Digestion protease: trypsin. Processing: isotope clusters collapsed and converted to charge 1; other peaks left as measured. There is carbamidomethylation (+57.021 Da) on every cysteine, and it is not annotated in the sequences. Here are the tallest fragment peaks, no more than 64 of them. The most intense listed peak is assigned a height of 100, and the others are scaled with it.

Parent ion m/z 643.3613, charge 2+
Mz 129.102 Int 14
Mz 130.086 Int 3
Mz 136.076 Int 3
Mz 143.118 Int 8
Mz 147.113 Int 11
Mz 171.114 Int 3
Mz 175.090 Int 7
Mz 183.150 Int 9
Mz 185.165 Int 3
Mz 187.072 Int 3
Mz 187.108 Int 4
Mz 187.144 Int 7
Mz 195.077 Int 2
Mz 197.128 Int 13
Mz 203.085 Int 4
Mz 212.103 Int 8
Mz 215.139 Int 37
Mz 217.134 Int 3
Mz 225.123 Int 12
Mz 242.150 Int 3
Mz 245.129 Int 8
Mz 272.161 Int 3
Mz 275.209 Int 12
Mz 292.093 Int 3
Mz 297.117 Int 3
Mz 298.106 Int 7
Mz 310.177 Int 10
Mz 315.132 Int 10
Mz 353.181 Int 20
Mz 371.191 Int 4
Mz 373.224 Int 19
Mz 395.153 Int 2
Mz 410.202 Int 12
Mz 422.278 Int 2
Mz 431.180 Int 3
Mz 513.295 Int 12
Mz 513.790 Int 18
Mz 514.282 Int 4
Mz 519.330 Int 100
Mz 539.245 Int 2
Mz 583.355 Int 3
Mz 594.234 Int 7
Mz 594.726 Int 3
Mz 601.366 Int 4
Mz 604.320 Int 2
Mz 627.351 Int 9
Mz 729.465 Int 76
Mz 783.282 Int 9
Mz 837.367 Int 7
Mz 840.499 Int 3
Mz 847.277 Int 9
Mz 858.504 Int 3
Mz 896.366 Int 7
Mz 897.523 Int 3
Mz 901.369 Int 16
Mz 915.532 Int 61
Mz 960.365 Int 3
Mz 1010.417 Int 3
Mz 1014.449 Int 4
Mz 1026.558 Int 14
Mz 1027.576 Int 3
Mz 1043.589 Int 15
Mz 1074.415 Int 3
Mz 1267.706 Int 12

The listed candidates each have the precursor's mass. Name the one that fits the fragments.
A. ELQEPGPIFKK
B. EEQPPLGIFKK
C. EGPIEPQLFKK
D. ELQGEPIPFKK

Answer: D

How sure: high
Identified fragments: 129.102 (y1-H2O) | 130.086 (y1-NH3) | 147.113 (y1) | 187.072 (int GE) | 215.139 (a2) | 217.134 (int PF-CO) | 225.123 (b2-H2O) | 242.150 (int LQ) | 245.129 (int PF) | 275.209 (y2) | 297.117 (int QGE-H2O) | 315.132 (int QGE) | 353.181 (b3-H2O) | 371.191 (b3) | 373.224 (int PFK) | 410.202 (b4-H2O) | 422.278 (y3) | 513.295 (y9-H2O^2+) | 513.790 (y9-NH3^2+) | 519.330 (y4) | 539.245 (b5-H2O) | 729.465 (y6) | 840.499 (y7-H2O) | 858.504 (y7) | 897.523 (y8-H2O) | 915.532 (y8) | 1026.558 (y9-NH3) | 1043.589 (y9)